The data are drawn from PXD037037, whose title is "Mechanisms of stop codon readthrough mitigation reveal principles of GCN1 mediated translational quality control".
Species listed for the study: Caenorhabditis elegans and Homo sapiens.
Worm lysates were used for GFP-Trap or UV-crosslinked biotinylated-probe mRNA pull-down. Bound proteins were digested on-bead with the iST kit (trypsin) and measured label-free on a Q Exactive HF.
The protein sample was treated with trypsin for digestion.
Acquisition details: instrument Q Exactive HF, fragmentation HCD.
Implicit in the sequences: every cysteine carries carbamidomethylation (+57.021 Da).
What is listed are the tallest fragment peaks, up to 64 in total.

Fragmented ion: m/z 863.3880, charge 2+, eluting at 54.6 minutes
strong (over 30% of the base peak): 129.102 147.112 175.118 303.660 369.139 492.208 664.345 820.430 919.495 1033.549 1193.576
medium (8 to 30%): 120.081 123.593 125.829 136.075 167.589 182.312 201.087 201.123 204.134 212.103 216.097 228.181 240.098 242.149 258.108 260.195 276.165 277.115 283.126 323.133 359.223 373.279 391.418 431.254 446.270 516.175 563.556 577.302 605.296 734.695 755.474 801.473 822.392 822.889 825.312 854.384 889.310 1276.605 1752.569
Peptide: QEQM(ox)CNVGVSMGLTR [near certain, 99%]
Mods: oxidation on M4 | Chemical formula: C67H116N22O25S3 | Theoretical neutral mass: 1724.7644 Da | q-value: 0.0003 | Protein: Guanine nucleotide-binding protein-like 3 (GNL3, Q9BVP2) | Protein positions: 276-290 | Species: Homo sapiens | Measured neutral mass: 1724.761 Da | Order not fixed by the main ion series: Q1-E2, Q3-M4, G8-V9, G12-L13
Identified fragments: y1 at 175.118; b2-H2O at 240.098; b2 at 258.108; y2 at 276.165; b3-NH3 at 369.139; y4 at 446.270; b4-NH3 at 516.175; y5 at 577.302; y6 at 664.345; y8 at 820.430; precursor-H2O++ at 854.384; b7-NH3 at 889.310; y9 at 919.495; y10 at 1033.549; y11 at 1193.576; y12-CH4SO at 1276.605